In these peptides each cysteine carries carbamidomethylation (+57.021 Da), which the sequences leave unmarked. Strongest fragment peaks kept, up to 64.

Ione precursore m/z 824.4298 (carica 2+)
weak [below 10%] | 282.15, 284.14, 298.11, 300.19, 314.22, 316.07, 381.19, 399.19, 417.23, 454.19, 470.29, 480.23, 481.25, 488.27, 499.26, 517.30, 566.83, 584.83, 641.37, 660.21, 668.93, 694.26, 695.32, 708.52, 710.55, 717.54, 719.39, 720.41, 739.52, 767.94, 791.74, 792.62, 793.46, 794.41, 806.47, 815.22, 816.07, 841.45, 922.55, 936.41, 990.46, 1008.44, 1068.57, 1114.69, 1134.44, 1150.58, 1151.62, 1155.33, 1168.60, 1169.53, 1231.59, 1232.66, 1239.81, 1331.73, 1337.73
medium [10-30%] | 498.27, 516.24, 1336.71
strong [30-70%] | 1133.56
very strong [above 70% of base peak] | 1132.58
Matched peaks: 1132.58: y(10), 1133.56: y(10) M+1, 1336.71: b(13)-H2O, 516.24: b(5), 498.27: b(5)-H2O, 1168.60: b(11), 480.23: y(4), 1337.73: b(13)-H2O M+1, 399.19: b(4)-H2O, 694.26: y(6), 793.46: y(7), 922.55: y(8), 417.23: b(4), 481.25: y(4) M+1, 1231.59: y(11), 717.54: y(13)²⁺, 517.30: b(5) M+1, 1169.53: b(11) M+1, 1232.66: y(11) M+1, 695.32: y(6) M+1, 794.41: y(7) M+1
Putative IDs:
- VDTTVPIEVTIGEM[Oxidation]K, 85%
- IDTSVPIEVTIGEM[Oxidation]K, 10%
Mods: oxidation on M14
Calculated monoisotopic mass: 1646.8437 Da
Precursor error: +0.8 ppm

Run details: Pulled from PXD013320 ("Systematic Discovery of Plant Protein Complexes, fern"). Sample organism: Ceratopteris richardii. Conditions of this sample: run type: fraction series; material: frond extract; extract: native extract, size exclusion chromatography. Proteins were subjected to digestion with trypsin. Instrument | Orbitrap Fusion. Fragments were measured at unit resolution, so match them within 0.5 m/z.